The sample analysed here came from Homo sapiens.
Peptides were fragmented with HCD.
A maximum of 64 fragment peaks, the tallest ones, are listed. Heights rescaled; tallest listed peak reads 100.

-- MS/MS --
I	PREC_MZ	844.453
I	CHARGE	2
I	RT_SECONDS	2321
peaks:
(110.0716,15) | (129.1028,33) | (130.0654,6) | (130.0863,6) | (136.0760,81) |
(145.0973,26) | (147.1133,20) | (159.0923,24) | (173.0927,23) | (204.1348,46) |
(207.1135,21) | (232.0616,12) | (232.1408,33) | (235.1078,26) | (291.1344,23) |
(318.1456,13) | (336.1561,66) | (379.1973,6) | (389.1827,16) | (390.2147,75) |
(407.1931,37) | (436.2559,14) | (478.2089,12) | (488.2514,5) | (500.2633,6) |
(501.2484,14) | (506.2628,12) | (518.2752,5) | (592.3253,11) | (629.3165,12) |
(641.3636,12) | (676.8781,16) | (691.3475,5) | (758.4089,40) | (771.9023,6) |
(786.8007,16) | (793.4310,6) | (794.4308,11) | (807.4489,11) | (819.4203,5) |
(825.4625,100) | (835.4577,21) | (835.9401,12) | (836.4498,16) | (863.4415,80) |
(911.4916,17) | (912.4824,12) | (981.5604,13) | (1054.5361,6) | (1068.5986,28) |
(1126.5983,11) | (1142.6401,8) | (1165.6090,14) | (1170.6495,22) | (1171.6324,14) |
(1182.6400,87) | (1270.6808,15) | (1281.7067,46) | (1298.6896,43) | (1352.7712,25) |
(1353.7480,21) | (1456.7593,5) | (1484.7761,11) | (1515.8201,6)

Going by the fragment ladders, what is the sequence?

Charge 2+ and m/z 844.453 put the neutral mass of the precursor at 1686.891 Da.

Here is the y series, read from the C-terminus and starting from water plus a proton (19.018):
y1 147.1133: +128.0955 = K
y2 204.1348: +57.0215 = G
y3 390.2147: +186.0799 = W
y4 518.2752: +128.0605 = Q
y(n) 825.4625: +307.1873 = a stretch that the mass alone does not identify
y(n) 981.5604: +156.0979 = R
y(n) 1068.5986: +87.0382 = S
y(n) 1182.6400: +114.0414 = N
y(n) 1281.7067: +99.0667 = V
y(n) 1515.8201: +234.1134 = possibly A + Y, or F + S, or H + P
Delta (MH+ - last y): 172.08 = possibly A + T

b ladder as read from the N-terminus, with a proton (1.007) as the base:
b2 173.0927: +172.0854 = possibly A + T
b3 336.1561: +163.0634 = Y
b4 407.1931: +71.0370 = A
b5 506.2628: +99.0697 = V
b(n) 863.4415: +357.1787 = a stretch that the mass alone does not identify
b(n) 1298.6896: +435.2481 = a stretch that the mass alone does not identify
b(n) 1484.7761: +186.0865 = W
Remaining mass between the last b ion and MH+ - H2O: 185.11 = possibly G + K

Together the steps give [gap 172.0854]YAVNSR[gap 307.1873]QWGK, with each open stretch written as its mass.

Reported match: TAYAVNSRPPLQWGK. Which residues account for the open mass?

172.0854 = TA (calculated 172.085)
307.1873 = PPL (calculated 307.190)
Calculated mass 1686.884 Da; observed 1686.891 Da.

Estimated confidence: 99%
Fragment ions: {"129.10": "y(1)-H2O", "130.09": "y(1)-NH3", "136.08": "imm. Y", "145.10": "a(2)", "147.11": "y(1)", "159.09": "imm. W", "173.09": "b(2)", "204.13": "y(2)", "207.11": "internal-AY-CO", "235.11": "internal-AY", "318.15": "b(3)-H2O", "336.16": "b(3)", "379.20": "a(4)", "389.18": "b(4)-H2O", "390.21": "y(3)", "407.19": "b(4)", "436.26": "internal-PPLQ", "488.25": "b(5)-H2O", "500.26": "y(4)-H2O", "501.25": "y(4)-NH3", "506.26": "b(5)", "518.28": "y(4)", "641.36": "y(11)²⁺", "676.88": "y(12)²⁺", "758.41": "y(13)²⁺", "825.46": "y(7)", "835.94": "parent-NH3²⁺", "863.44": "b(8)", "981.56": "y(8)", "1068.60": "y(9)", "1165.61": "y(10)-NH3", "1182.64": "y(10)", "1281.71": "y(11)", "1298.69": "b(12)", "1484.78": "b(13)", "1515.82": "y(13)"}